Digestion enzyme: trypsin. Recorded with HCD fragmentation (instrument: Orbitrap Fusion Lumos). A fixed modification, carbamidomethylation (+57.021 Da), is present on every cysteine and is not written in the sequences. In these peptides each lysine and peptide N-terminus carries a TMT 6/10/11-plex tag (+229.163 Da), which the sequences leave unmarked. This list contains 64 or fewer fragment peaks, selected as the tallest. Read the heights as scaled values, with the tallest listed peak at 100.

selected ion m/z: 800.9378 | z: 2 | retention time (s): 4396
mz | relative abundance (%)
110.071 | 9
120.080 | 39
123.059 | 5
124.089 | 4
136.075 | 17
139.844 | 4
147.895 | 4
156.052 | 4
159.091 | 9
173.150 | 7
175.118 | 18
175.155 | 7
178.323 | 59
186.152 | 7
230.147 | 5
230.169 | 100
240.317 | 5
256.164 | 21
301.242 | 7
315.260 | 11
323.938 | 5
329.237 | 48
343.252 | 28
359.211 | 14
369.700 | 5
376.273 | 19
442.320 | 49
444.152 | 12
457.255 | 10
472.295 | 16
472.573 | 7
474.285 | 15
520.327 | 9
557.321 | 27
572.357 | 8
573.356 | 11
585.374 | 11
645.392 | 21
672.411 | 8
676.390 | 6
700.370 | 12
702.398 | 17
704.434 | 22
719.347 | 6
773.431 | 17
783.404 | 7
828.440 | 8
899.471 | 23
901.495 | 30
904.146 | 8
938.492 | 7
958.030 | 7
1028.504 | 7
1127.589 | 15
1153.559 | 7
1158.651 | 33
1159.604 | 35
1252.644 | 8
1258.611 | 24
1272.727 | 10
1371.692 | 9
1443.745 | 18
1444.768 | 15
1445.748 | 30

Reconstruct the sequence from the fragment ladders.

The neutral mass calculated from the precursor m/z 800.9378 and charge 2+ is 1599.861 Da.

From a start of water plus a proton (19.018), the y ions read from the C-terminal end:
y1 175.118: +156.100 = R
y3 474.285: +299.167 = a gap (could be L/I + W, in either order)
y5 700.370: +226.085 = a gap (could be E + P, in either order)
y6 828.440: +128.070 = Q
y7 899.471: +71.031 = A
y8 1028.504: +129.033 = E
y10 1258.611: +230.107 = a gap (could be E + T, or M + V, in either order)
Interval from the last y ion to the full peptide (MH+): 342.26 = L/I with the terminal +229.16

b series from the N-terminal end, starting value H+ (1.007):
b1 343.252: +342.245 = L/I with the terminal +229.16
b2 442.320: +99.068 = V
b3 573.356: +131.036 = M
b4 702.398: +129.042 = E
b5 773.431: +71.033 = A
b6 901.495: +128.064 = Q
b8 1127.589: +226.094 = a gap (could be E + P, in either order)
Beyond the last b ion, up to the whole peptide (MH+, less water): 455.27 = a gap, not read here

Result: LVMEAQ[226.094 Da][299.167 Da]R, incomplete where a mass is shown. I and L are not distinguished.

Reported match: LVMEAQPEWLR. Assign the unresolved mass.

Gap 226.094 -> PE (226.095)
Gap 299.167 -> WL (299.163)
Total: 1599.865 Da calculated, 1599.861 Da from the precursor.

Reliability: almost certain, 99%
Annotated peaks: immonium W at 159.091 | y1 at 175.118 | cleaved tag at 230.169 | a1 at 315.260 | b1 at 343.252 | b2 at 442.320 | y3-NH3 at 457.255 | y3 at 474.285 | b3 at 573.356 | y5 at 700.370 | b4 at 702.398 | b5 at 773.431 | y6 at 828.440 | y7 at 899.471 | b6 at 901.495 | y8 at 1028.504 | b8 at 1127.589 | y10 at 1258.611